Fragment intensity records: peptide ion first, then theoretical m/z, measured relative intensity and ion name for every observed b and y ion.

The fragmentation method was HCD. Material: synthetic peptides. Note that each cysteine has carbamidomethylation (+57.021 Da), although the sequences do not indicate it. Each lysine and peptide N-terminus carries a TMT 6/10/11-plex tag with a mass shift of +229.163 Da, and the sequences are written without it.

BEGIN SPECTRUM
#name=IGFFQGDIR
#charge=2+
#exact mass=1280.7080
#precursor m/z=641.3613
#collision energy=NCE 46
ProductMz;Rel. Int.;Annotation
175.119;63;y1+
288.203;100;y2+
343.254;12;b1+
368.193;1;y6++
400.276;23;b2+
547.344;28;b3+
588.310;1;y5+
694.413;7;b4+
735.378;1;y6+
822.471;2;b5+
879.493;1;b6+
939.468;3;y8+
994.520;3;b7+
END SPECTRUM

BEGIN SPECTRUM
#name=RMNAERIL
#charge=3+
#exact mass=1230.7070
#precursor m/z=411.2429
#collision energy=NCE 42
ProductMz;Rel. Int.;Annotation
132.102;47;y1+
193.639;56;b1++
245.186;11;y2+
259.160;5;b2++
316.181;42;b3++
351.700;28;b4++
386.271;13;b1+
401.287;57;y3+
416.221;100;b5++
517.312;15;b2+
530.330;41;y4+
601.367;40;y5+
631.355;10;b3+
702.392;5;b4+
715.410;26;y6+
831.434;22;b5+
846.450;19;y7+
END SPECTRUM

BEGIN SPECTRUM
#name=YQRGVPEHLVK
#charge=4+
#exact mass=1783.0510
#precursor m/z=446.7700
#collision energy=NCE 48
ProductMz;Rel. Int.;Annotation
339.200;29;b3++
363.247;2;y4++
367.711;41;b4++
376.276;100;y1+
393.234;17;b1+
399.551;3;b8+++
417.245;34;b5++
465.772;21;b6++
475.344;74;y2+
521.292;11;b2+
530.293;48;b7++
588.428;14;y3+
598.822;3;b8++
677.393;2;b3+
734.415;3;b4+
833.483;4;b5+
1059.578;4;b7+
END SPECTRUM